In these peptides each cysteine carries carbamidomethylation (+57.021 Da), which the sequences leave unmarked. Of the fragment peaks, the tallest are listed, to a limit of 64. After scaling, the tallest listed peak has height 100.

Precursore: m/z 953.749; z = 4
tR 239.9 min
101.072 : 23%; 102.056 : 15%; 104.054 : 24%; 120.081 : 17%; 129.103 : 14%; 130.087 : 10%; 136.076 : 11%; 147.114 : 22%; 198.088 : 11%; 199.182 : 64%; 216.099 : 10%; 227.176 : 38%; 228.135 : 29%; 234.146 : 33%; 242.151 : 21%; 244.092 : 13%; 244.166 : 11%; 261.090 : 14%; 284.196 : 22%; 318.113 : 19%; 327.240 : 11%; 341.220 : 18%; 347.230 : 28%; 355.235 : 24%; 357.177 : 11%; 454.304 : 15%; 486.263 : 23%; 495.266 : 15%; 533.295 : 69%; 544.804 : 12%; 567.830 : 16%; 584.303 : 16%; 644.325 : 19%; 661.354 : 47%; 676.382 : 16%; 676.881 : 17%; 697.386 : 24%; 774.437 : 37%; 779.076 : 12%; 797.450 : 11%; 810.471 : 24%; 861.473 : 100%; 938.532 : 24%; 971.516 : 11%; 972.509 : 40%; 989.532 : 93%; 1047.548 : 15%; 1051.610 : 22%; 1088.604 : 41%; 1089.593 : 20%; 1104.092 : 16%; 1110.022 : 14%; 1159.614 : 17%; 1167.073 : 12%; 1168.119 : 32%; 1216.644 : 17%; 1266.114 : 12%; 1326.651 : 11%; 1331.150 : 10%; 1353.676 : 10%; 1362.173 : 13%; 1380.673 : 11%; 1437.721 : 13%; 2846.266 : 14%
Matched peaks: y1 at 147.114, y2 at 234.146, y3 at 347.230, y5 at 533.295, y6 at 661.354, y7 at 774.437, y8 at 861.473, y9 at 989.532, y9++ at 495.266, y10 at 1088.604, y10++ at 544.804, y11 at 1159.614, y12 at 1216.644, y20++ at 1110.022, y23++ at 1266.114, y25++ at 1380.673, b2 at 227.176, b3 at 284.196, b4 at 355.235, b5 at 454.304, b7 at 697.386, b8 at 810.471, b9 at 938.532, b10 at 1051.610, b21++ at 1168.119, b24++ at 1326.651, b25++ at 1362.173, y1-H2O at 129.103, y1-NH3 at 130.087, y6-NH3 at 644.325, y9-H2O at 971.516, y9-NH3 at 972.509, y9-H2O++ at 486.263, b25-NH3++ at 1353.676, a2 at 199.182, a4 at 327.240, int QS-H2O at 198.088, int QS at 216.099, int VQ at 228.135, int QI at 242.151, int DQ at 244.092, int EM at 261.090, int MEG at 318.113, int IGAV at 341.220, int DQI at 357.177, Q immonium at 101.072, E immonium at 102.056, M immonium at 104.054
Likeliest peptide: IIGAVDQIQLTQAQLEERQAEMEGAVQSIQGELSK as its M+1 isotope - 80%
Observed mass: 3810.967 Da (M+1 peak)

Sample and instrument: Species of origin: Homo sapiens. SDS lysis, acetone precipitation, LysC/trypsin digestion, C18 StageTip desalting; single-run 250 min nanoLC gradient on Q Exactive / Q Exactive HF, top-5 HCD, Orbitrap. The sample: material: cell line; strain: TYKNU. Digest: trypsin. The fragmentation method was HCD.